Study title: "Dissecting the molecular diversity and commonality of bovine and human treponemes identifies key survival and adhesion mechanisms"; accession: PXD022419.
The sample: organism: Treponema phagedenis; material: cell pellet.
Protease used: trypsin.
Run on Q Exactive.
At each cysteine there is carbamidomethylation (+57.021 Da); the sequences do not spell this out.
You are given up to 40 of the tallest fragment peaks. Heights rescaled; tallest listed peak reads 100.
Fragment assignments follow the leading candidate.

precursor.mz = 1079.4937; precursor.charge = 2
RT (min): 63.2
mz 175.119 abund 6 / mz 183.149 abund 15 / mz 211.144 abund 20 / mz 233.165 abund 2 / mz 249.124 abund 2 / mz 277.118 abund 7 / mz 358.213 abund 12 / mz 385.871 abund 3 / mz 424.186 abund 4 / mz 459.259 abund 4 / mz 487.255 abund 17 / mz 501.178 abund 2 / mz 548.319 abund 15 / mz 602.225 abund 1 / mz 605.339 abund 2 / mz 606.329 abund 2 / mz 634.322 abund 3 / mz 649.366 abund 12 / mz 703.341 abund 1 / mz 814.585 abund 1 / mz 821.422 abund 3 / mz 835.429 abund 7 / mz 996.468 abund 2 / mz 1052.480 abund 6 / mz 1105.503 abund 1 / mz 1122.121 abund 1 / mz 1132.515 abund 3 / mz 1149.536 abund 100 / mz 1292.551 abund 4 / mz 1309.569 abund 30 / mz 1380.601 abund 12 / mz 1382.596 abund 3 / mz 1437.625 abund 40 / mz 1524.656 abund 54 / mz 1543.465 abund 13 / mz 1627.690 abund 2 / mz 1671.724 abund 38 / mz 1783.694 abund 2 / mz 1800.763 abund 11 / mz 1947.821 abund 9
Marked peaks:
y1 +R 175.119
y4 +PYI 548.319
y5 +T 649.366
y7 +GE 835.429
y9 +GC 1052.480
y10 +P 1149.536
y11 +C 1309.569
y12 +A 1380.601
y13 +G 1437.625
y14 +S 1524.656
y15 +F 1671.724
y16 +E 1800.763
y17 +F 1947.821
b2 +PL 211.144
b3 +F 358.213
b4 +E 487.255
b5 +F 634.322
y10-NH3 1132.515
b6-H2O 703.341
a2 183.149
a4 459.259
a5 606.329
int FE-CO 249.124
int FE 277.118
int FEF 424.186
int PGCGE 501.178
int PGCGET 602.225
Proposed peptide: PLFEFSGACPGCGETPYIR (almost certain)
PTMs: only the fixed ones
Calculated monoisotopic mass: 2156.9659 Da
Error: +3.2 ppm
Explained intensity: 92%
Bond coverage: 13 of 18
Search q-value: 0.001
Residues whose order the peaks leave open: P1-L2, G11-C12, G13-E14, P16-I18